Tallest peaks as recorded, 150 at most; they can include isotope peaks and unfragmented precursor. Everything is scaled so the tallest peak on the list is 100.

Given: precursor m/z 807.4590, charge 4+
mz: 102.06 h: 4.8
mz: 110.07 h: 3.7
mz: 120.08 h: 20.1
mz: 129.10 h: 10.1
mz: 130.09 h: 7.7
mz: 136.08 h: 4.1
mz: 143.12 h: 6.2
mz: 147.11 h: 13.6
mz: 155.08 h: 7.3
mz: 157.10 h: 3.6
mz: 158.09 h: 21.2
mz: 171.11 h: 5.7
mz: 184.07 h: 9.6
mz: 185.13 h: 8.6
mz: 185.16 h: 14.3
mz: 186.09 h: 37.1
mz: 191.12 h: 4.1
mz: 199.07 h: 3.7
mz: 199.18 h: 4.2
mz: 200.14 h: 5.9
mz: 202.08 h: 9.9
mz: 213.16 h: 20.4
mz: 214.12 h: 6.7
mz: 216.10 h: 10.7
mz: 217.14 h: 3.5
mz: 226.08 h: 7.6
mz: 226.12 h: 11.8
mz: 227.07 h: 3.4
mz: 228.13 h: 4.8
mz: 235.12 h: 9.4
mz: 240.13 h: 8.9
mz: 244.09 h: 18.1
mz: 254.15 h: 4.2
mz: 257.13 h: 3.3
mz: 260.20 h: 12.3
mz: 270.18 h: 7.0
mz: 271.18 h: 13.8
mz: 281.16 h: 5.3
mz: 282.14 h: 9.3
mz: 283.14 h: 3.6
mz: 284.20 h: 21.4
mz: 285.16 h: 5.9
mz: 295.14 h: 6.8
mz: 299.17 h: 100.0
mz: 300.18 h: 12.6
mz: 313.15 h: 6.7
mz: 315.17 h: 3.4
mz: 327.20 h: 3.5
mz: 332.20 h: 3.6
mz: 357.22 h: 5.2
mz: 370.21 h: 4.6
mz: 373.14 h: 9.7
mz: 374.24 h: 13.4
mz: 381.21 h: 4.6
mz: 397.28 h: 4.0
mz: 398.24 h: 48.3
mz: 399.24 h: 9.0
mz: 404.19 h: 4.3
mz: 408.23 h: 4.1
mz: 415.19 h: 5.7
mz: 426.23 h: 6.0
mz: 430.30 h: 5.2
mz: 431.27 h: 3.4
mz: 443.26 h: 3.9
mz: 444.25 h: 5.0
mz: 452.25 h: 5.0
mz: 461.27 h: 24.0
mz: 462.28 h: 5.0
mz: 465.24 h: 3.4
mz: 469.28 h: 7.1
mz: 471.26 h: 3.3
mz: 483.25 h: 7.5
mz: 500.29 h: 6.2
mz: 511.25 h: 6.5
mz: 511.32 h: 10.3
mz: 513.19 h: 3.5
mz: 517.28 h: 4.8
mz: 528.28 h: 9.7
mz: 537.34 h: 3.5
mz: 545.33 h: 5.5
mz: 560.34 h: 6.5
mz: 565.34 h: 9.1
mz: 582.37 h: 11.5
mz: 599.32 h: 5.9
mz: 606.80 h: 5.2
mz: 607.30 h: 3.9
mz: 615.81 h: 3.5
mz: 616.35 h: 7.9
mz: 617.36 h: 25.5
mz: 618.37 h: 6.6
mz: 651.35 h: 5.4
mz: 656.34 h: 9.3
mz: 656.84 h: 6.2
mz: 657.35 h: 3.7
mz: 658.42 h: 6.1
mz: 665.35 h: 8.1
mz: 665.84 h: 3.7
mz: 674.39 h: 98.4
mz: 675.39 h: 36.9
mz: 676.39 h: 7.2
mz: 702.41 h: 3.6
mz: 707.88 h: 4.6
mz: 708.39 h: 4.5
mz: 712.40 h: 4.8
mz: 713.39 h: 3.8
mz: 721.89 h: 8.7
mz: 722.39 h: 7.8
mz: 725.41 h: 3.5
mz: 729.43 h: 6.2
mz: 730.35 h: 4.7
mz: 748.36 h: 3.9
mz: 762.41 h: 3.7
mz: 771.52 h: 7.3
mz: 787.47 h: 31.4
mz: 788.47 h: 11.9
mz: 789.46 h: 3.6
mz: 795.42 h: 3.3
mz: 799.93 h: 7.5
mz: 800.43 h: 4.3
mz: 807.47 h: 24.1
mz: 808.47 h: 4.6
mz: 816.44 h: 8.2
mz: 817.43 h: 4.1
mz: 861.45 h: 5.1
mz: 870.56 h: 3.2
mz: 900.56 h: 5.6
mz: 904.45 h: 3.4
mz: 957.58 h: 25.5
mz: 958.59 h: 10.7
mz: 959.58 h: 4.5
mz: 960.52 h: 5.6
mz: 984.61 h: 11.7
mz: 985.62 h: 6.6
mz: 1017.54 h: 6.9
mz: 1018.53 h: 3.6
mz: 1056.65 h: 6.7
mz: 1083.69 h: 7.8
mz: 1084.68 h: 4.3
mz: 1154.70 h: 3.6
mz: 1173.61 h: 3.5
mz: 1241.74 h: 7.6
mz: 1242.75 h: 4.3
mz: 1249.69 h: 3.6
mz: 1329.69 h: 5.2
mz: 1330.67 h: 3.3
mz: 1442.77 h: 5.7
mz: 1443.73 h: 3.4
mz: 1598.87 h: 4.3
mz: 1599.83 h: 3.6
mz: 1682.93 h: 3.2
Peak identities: 147.11 y1, 260.20 y2, 374.24 y3, 461.27 y4, 560.34 y5, 617.36 y6, 674.39 y7, 787.47 y8, 900.56 y9, 957.58 y10, 1056.65 y11, 186.09 b2, 299.17 b3, 398.24 b4, 511.32 b5, 582.37 b6, 729.43 b7, 129.10 y1-H2O, 130.09 y1-NH3, 357.22 y3-NH3, 443.26 y4-H2O, 444.25 y4-NH3, 281.16 b3-H2O, 282.14 b3-NH3, 381.21 b4-NH3, 565.34 b6-NH3, 712.40 b7-NH3, 158.09 a2, 271.18 a3, 807.47 parent⁴⁺, 143.12 int(LG-CO), 155.08 int(PG), 157.10 int(GV), 171.11 int(LG), 184.07 int(SN-H2O), 185.13 int(AI), 185.16 int(IV-CO), 200.14 int(NI-CO), 202.08 int(SN), 213.16 int(IV), 214.12 int(GGV), 216.10 int(GAS), 226.12 int(PGA), 228.13 int(NI), 235.12 int(PH), 254.15 int(GVP), 270.18 int(LGV), 284.20 int(AIV), 313.15 int(PGAS), 315.17 int(SNI), 327.20 int(LGGV), 332.20 int(IAF), 397.28 int(AIVI), 431.27 int(VIAF), 102.06 imm. E, 110.07 imm. H, 120.08 imm. F, 300.18 b3 isotope, 399.24 b4 isotope, 462.28 y4 isotope, 618.37 y6 isotope, 675.39 y7 isotope, 676.39 y7 2nd isotope, 788.47 y8 isotope, 958.59 y10 isotope
Call: NAIVIAFPGASLGVPHPETSVLVGLLGGVSNIK
Confidence in the match: near certain, 99%
Modifications: none | Formula: C148H244N38O42 | Monoisotopic mass: 3225.8125 Da | Explained intensity: 67% | Cleavages seen: 17 of 32 | Species: Neurospora crassa | Precursor neutral mass: 3225.807 Da | Residues the ladder does not order: N1-A2, P8-L22

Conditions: The origin of the sample is Neurospora crassa. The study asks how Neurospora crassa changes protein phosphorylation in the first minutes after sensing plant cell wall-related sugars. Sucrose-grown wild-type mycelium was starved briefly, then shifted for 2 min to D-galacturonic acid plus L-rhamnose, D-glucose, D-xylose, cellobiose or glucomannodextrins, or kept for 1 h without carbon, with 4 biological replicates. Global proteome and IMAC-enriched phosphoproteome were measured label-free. The enzyme used for digestion was trypsin. Tandem mass spectra were obtained on Q Exactive.